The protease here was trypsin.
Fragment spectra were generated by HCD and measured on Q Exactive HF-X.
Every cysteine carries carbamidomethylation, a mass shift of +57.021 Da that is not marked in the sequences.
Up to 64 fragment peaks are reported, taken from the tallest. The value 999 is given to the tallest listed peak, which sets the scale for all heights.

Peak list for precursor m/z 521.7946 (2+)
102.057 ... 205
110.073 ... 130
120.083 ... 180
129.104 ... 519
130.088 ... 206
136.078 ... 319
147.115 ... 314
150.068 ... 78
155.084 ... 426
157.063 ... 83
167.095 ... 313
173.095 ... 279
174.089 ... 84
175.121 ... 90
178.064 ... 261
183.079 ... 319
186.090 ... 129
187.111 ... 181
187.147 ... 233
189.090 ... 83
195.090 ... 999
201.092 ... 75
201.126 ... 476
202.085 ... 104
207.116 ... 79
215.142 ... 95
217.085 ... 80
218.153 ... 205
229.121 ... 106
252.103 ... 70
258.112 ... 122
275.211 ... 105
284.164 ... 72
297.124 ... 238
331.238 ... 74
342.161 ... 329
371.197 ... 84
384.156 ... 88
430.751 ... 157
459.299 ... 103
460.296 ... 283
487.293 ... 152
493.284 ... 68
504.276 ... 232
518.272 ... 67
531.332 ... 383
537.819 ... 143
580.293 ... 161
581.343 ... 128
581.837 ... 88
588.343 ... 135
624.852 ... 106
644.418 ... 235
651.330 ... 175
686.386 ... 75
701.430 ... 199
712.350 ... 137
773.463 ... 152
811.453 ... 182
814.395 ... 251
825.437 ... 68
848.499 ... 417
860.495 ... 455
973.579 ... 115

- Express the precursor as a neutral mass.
  The calculation (m/z − 1.00728) × 2 returns 1041.575 Da.

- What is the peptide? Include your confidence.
    GHFIEGALAK, probability 0.99

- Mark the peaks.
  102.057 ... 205 immonium E
110.073 ... 130 immonium H
120.083 ... 180 immonium F
129.104 ... 519 y1-18
130.088 ... 206 y1-17
136.078 ... 319 unassigned
147.115 ... 314 y1
150.068 ... 78 unassigned
155.084 ... 426 unassigned
157.063 ... 83 unassigned
167.095 ... 313 a2
173.095 ... 279 unassigned
174.089 ... 84 unassigned
175.121 ... 90 unassigned
178.064 ... 261 unassigned
183.079 ... 319 unassigned
186.090 ... 129 unassigned
187.111 ... 181 unassigned
187.147 ... 233 unassigned
189.090 ... 83 unassigned
195.090 ... 999 b2
201.092 ... 75 unassigned
201.126 ... 476 y2-17
202.085 ... 104 unassigned
207.116 ... 79 unassigned
215.142 ... 95 unassigned
217.085 ... 80 unassigned
218.153 ... 205 y2
229.121 ... 106 unassigned
252.103 ... 70 unassigned
258.112 ... 122 internal EGA
275.211 ... 105 unassigned
284.164 ... 72 unassigned
297.124 ... 238 unassigned
331.238 ... 74 y3
342.161 ... 329 b3
371.197 ... 84 internal IEGA
384.156 ... 88 unassigned
430.751 ... 157 unassigned
459.299 ... 103 y5
460.296 ... 283 unassigned
487.293 ... 152 unassigned
493.284 ... 68 y9^2
504.276 ... 232 unassigned
518.272 ... 67 unassigned
531.332 ... 383 unassigned
537.819 ... 143 unassigned
580.293 ... 161 unassigned
581.343 ... 128 unassigned
581.837 ... 88 unassigned
588.343 ... 135 y6
624.852 ... 106 unassigned
644.418 ... 235 unassigned
651.330 ... 175 unassigned
686.386 ... 75 unassigned
701.430 ... 199 y7
712.350 ... 137 b7
773.463 ... 152 unassigned
811.453 ... 182 unassigned
814.395 ... 251 unassigned
825.437 ... 68 b8
848.499 ... 417 y8
860.495 ... 455 unassigned
973.579 ... 115 unassigned
Likely co-fragmented peptide: EANSSTLSELAGQKK (3+, m/z 521.61): y2 275.211, y4 460.296, y5 531.332, y6 644.418, y7 773.463, y8 860.495, y9 973.579